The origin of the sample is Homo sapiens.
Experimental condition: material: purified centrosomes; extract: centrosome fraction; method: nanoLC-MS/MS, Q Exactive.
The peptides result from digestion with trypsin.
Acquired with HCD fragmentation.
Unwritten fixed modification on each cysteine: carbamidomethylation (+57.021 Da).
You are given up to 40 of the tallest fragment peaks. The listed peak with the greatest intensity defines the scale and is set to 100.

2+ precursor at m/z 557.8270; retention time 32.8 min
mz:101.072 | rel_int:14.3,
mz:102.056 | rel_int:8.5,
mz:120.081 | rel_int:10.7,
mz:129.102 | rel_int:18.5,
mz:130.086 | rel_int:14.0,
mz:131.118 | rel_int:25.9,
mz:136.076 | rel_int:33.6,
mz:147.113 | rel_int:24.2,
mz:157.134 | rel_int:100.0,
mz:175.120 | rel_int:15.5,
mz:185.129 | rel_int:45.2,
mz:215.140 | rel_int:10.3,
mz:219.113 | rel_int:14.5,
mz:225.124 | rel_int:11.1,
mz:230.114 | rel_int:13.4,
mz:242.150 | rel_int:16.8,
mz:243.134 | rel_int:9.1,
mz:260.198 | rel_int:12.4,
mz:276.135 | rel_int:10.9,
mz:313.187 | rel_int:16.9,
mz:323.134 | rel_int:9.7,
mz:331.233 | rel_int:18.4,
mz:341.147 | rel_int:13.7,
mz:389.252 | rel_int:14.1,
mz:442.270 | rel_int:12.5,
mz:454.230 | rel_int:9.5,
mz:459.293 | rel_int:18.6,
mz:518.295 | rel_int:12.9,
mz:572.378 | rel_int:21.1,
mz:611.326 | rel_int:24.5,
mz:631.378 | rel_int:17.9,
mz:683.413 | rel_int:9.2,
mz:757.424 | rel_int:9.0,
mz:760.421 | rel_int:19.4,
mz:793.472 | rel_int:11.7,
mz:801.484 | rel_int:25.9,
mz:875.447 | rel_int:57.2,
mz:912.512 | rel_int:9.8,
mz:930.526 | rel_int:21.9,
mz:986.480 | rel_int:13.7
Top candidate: ALETQIQALK
Estimated confidence: 99%
Also possible: none
Calculated mass: 1113.6394 Da
Mass error: +0.1 ppm
Intensity explained: 58%
Residues whose order the peaks leave open: A1-L2, T4-Q5
Annotation: a2 (157.13) | b2 (185.13) | y7 (801.48) | y1 (147.11) | y8 (930.53) | y5 (572.38) | y4 (459.29) | y1-H2O (129.10) | y3 (331.23) | int(IQA) (313.19) | int(QI) (242.15) | Q immonium (101.07) | y1-NH3 (130.09) | int(TQ) (230.11) | y4-NH3 (442.27) | y2 (260.20) | int(LE-H2O) (225.12) | int(LE-CO) (215.14) | y8-H2O (912.51) | y6-NH3 (683.41) | int(LE) (243.13) | E immonium (102.06)